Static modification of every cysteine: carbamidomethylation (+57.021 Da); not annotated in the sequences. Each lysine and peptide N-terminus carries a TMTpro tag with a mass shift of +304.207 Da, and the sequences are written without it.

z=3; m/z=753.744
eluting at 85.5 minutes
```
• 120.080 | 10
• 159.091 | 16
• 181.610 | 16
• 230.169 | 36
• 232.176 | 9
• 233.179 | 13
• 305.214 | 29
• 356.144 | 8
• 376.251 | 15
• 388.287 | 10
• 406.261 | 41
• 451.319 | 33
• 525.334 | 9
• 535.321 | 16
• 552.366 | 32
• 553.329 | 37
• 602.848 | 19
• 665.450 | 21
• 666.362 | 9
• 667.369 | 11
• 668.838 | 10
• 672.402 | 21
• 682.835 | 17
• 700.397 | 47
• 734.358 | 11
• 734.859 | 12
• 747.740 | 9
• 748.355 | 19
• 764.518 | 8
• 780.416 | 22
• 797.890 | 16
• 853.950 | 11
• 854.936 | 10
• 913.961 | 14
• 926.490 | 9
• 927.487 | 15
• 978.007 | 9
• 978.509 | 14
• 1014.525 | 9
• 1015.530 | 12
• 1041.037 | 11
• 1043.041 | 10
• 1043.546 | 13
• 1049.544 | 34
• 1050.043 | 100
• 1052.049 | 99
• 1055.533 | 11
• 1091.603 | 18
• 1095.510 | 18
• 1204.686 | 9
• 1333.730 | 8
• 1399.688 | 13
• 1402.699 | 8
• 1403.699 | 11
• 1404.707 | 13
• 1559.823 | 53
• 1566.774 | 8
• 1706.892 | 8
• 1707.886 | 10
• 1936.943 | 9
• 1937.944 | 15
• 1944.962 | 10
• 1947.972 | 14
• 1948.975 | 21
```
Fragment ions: none made
Peptide call: unknown
Observed mass: 2258.210 Da

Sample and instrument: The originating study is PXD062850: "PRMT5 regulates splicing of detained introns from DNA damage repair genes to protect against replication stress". Source species: Homo sapiens. Peptides were generated by digestion with trypsin. Instrument = Orbitrap Eclipse; fragmentation = HCD.